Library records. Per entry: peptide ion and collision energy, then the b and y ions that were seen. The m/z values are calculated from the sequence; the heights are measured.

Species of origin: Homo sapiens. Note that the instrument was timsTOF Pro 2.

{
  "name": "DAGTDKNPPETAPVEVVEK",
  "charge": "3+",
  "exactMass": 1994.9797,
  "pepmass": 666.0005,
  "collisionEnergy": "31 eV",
  "peaks": [[244.093, 0.11, "b3"], [345.140, 0.31, "b4"], [375.224, 0.29, "y3"], [400.183, 0.39, "b8 2+"], [400.232, 0.44, "y7 2+"], [435.750, 0.13, "y8 2+"], [448.709, 0.21, "b9 2+"], [460.167, 0.12, "b5"], [474.292, 0.14, "y4"], [513.230, 0.50, "b10 2+"], [563.754, 0.43, "b11 2+"], [588.262, 0.49, "b6"], [599.273, 0.35, "b12 2+"], [599.322, 0.21, "y11 2+"], [603.335, 0.16, "y5"], [647.848, 0.25, "y12 2+"], [697.333, 0.15, "b14 2+"], [702.305, 0.86, "b7"], [702.403, 0.27, "y6"], [704.870, 0.13, "y13 2+"], [761.855, 0.16, "b15 2+"], [768.917, 0.07, "y14 2+"], [799.358, 0.20, "b8"], [799.456, 1.00, "y7"], [826.430, 0.17, "y15 2+"], [870.493, 0.30, "y8"], [896.411, 0.04, "b9"], [905.465, 0.22, "y17 2+"], [971.541, 0.18, "y9"], [1025.453, 0.12, "b10"], [1100.583, 0.07, "y10"], [1126.501, 0.09, "b11"], [1197.538, 0.08, "b12"], [1197.636, 0.05, "y11"], [1294.689, 0.14, "y12"]]
}

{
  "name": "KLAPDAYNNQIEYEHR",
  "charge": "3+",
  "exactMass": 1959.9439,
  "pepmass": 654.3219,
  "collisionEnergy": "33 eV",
  "peaks": [[313.223, 0.43, "b3"], [437.227, 0.61, "b8 2+"], [441.220, 0.47, "y3"], [487.738, 0.39, "y7 2+"], [494.248, 0.23, "b9 2+"], [525.303, 0.35, "b5"], [558.278, 1.00, "b10 2+"], [596.340, 0.33, "b6"], [601.781, 0.40, "y9 2+"], [604.284, 0.65, "y4"], [733.326, 0.63, "y5"], [759.404, 0.57, "b7"], [776.345, 0.47, "y12 2+"], [824.871, 0.46, "y13 2+"], [825.394, 0.40, "b14 2+"], [846.410, 0.20, "y6"], [860.390, 0.55, "y14 2+"], [873.446, 0.25, "b8"], [974.469, 0.49, "y7"], [987.489, 0.17, "b9"], [1088.512, 0.28, "y8"], [1115.548, 0.29, "b10"], [1357.675, 0.08, "b12"]]
}

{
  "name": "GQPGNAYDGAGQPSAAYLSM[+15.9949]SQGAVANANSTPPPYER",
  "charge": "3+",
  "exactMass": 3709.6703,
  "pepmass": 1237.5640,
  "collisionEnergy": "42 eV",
  "peaks": [[525.242, 0.89, "b6"], [564.278, 0.52, "y4"], [658.815, 0.75, "y12 2+"], [661.330, 0.65, "y5"], [688.305, 0.45, "b7"], [743.868, 0.59, "y14 2+"], [758.383, 1.00, "y6"], [803.332, 0.63, "b8"], [859.431, 0.34, "y7"], [931.390, 0.70, "b10"], [946.463, 0.59, "y8"], [953.442, 0.45, "y18 2+"], [996.958, 0.81, "y19 2+"], [1060.506, 0.92, "y9"], [1116.470, 0.62, "b12"], [1170.550, 0.66, "y22 2+"], [1245.586, 0.59, "y11"], [1300.555, 0.46, "b14"], [1415.691, 0.05, "y13"]]
}

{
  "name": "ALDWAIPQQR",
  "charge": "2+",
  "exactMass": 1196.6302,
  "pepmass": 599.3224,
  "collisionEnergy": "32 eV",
  "peaks": [[300.155, 0.07, "b3"], [486.235, 0.41, "b4"], [528.289, 0.88, "y4"], [557.272, 0.34, "b5"], [641.373, 0.45, "y5"], [670.356, 0.18, "b6"], [712.410, 1.00, "y6"], [898.489, 0.23, "y7"], [1013.516, 0.19, "y8"]]
}

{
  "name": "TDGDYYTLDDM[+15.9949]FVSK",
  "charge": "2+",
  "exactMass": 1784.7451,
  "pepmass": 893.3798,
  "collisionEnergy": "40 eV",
  "peaks": [[234.145, 0.77, "y2"], [274.103, 0.57, "b3"], [389.130, 0.64, "b4"], [480.282, 0.43, "y4"], [552.194, 1.00, "b5"], [627.317, 0.50, "y5"], [715.257, 0.68, "b6"], [742.344, 0.67, "y6"], [816.305, 0.42, "b7"], [857.371, 0.33, "y7"], [929.389, 0.16, "b8"], [970.455, 0.21, "y8"], [1071.503, 0.55, "y9"], [1234.566, 0.44, "y10"], [1306.478, 0.26, "b11"]]
}

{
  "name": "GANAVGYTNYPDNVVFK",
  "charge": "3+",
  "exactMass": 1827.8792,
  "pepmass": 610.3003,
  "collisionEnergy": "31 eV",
  "peaks": [[243.109, 0.09, "b3"], [294.181, 0.05, "y2"], [314.146, 0.12, "b4"], [393.250, 0.07, "y3"], [409.724, 0.14, "y7 2+"], [413.214, 0.13, "b5"], [470.236, 0.10, "b6"], [491.256, 0.06, "y8 2+"], [492.318, 0.04, "y4"], [598.801, 0.04, "y10 2+"], [606.361, 0.08, "y5"], [633.299, 0.06, "b7"], [708.843, 0.04, "y12 2+"], [721.388, 0.11, "y6"], [734.347, 0.09, "b8"], [758.378, 0.12, "y13 2+"], [793.896, 0.03, "y14 2+"], [818.441, 1.00, "y7"], [848.390, 0.04, "b9"], [981.504, 0.13, "y8"], [1011.453, 0.03, "b10"], [1095.547, 0.04, "y9"], [1196.595, 0.01, "y10"], [1223.533, 0.03, "b12"], [1416.679, 0.02, "y12"], [1436.644, 0.02, "b14"]]
}

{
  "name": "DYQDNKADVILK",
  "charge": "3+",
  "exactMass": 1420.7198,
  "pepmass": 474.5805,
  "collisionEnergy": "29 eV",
  "peaks": [[260.197, 1.00, "y2"], [279.098, 0.54, "b2"], [373.281, 0.88, "y3"], [393.758, 0.67, "y7 2+"], [407.156, 0.29, "b3"], [450.779, 0.59, "y8 2+"], [472.349, 0.51, "y4"], [475.696, 0.90, "b8 2+"], [508.293, 0.68, "y9 2+"], [572.322, 0.78, "y10 2+"], [587.376, 0.58, "y5"], [653.854, 0.34, "y11 2+"], [658.413, 0.37, "y6"], [835.358, 0.26, "b7"], [900.551, 0.04, "y8"], [950.385, 0.63, "b8"], [1015.578, 0.37, "y9"], [1049.453, 0.28, "b9"]]
}

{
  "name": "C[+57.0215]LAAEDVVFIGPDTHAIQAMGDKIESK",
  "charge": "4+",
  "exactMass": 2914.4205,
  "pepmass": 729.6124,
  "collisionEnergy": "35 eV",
  "peaks": [[274.122, 0.24, "b2"], [345.159, 0.23, "b3"], [363.187, 0.31, "y3"], [416.196, 0.20, "b4"], [489.750, 0.41, "y9 2+"], [545.239, 0.28, "b5"], [604.366, 0.42, "y5"], [645.840, 0.22, "y12 2+"], [660.266, 0.63, "b6"], [714.369, 0.40, "y13 2+"], [719.393, 0.32, "y6"], [759.334, 0.65, "b7"], [764.893, 0.28, "y14 2+"], [776.415, 0.46, "y7"], [813.385, 0.14, "b15 2+"], [822.406, 0.18, "y15 2+"], [858.403, 0.38, "b8"], [870.933, 0.51, "y16 2+"], [899.444, 1.00, "y17 2+"], [907.455, 0.24, "y8"], [955.986, 0.05, "y18 2+"], [978.492, 0.22, "y9"], [1005.471, 0.28, "b9"], [1029.520, 0.03, "y19 2+"], [1079.054, 0.19, "y20 2+"], [1106.551, 0.20, "y10"], [1219.635, 0.18, "y11"], [1290.672, 0.10, "y12"]]
}

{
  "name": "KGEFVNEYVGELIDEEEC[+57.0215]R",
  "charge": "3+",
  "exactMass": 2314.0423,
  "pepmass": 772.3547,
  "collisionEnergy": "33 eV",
  "peaks": [[464.192, 0.74, "y3"], [593.235, 0.61, "y4"], [626.796, 1.00, "b11 2+"], [683.338, 0.84, "b12 2+"], [722.277, 0.64, "y5"], [804.389, 0.47, "b7"], [837.304, 0.34, "y6"], [950.388, 0.49, "y7"], [1000.949, 0.47, "y16 2+"], [1123.542, 0.79, "b10"], [1249.536, 0.75, "y10"]]
}